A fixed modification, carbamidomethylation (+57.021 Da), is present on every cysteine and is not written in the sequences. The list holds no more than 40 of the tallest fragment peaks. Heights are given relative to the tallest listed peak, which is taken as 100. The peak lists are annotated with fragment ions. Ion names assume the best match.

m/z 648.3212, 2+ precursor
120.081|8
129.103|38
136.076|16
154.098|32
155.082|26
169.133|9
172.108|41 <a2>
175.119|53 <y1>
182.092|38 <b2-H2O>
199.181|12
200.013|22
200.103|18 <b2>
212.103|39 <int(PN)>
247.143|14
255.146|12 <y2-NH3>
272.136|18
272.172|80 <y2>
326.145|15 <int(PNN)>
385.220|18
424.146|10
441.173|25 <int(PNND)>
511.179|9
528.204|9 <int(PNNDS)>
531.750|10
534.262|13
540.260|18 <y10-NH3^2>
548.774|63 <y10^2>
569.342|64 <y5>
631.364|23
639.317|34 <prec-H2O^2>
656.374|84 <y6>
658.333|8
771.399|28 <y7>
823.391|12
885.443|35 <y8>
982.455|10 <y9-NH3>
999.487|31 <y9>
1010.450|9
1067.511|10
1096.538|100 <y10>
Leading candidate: QAPNNDSPTVPR - firm
PTMs: none | Monoisotopic mass: 1294.6266 Da | Error: +1.0 ppm | Intensity explained: 72% | Cleavages seen: 8 of 11 | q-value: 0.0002 | Residues the ladder does not order: Q1-A2, P8-V10

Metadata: Organism: Tenebrio molitor. Sample details: material: ovary; time: 1 days post-eclosion. Digestion protease: trypsin. Fragment spectra were generated by HCD and measured on Q Exactive HF.